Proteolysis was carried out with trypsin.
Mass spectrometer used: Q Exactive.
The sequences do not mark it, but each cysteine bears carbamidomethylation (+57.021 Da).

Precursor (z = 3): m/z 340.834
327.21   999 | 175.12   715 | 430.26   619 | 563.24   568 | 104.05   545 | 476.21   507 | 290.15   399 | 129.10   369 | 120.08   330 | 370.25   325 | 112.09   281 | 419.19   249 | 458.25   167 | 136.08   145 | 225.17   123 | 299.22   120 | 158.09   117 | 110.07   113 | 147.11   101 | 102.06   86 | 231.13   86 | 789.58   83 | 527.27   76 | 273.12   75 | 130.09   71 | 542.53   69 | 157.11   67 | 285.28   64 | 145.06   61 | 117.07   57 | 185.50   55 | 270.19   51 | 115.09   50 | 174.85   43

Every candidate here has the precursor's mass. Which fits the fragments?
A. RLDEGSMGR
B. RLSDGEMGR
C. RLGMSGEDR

Choose C, RLGMSGEDR.

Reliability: firm
Fragment annotation: 327.21 = b3, 175.12 = y1, 430.26 = a4, 563.24 = y5, 104.05 = M immonium, 476.21 = y4, 290.15 = y2, 112.09 = R-NH3 immonium, 419.19 = y3, 458.25 = b4, 299.22 = a3, 158.09 = y1-NH3, 102.06 = E immonium, 527.27 = b5-H2O, 273.12 = y2-NH3, 157.11 = y1-H2O, 145.06 = int. SG, 117.07 = int. SG-CO, 270.19 = b2